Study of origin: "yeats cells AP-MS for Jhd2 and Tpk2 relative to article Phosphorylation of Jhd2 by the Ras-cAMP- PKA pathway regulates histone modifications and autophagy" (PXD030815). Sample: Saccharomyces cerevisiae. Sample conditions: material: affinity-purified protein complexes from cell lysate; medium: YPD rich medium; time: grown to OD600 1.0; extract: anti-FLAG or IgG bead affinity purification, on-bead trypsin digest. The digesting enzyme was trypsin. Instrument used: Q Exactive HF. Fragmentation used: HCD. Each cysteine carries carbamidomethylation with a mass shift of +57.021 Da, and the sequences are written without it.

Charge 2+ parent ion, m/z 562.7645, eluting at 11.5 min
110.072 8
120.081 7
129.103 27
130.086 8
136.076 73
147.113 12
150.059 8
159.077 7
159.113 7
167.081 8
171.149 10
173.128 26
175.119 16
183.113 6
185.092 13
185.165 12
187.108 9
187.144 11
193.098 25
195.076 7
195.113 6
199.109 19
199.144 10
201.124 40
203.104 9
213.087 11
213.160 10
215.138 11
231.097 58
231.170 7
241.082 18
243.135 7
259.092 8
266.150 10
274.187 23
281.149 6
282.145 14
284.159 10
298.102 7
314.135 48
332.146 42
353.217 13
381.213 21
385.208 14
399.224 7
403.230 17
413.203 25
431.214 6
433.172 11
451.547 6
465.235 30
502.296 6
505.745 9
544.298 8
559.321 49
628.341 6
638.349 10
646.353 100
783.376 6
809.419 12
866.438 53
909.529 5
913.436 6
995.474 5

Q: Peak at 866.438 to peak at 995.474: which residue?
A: Here the gap is 129.036, a match for glutamate (E) with its residue mass of 129.043.

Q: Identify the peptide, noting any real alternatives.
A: {"EEGYSGVEVR": "confident"}

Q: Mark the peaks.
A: 136.076 (imm Y), 175.119 (y1), 231.097 (a2), 241.082 (b2-H2O), 259.092 (b2), 274.187 (y2), 298.102 (b3-H2O), 385.208 (int GVEV), 403.230 (y3), 502.296 (y4), 559.321 (y5), 628.341 (y6-H2O), 646.353 (y6), 809.419 (y7), 866.438 (y8), 995.474 (y9)

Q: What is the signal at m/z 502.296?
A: The m/z 502.296 peak is y4, meaning the last 4 residues (VEVR), charge 1+.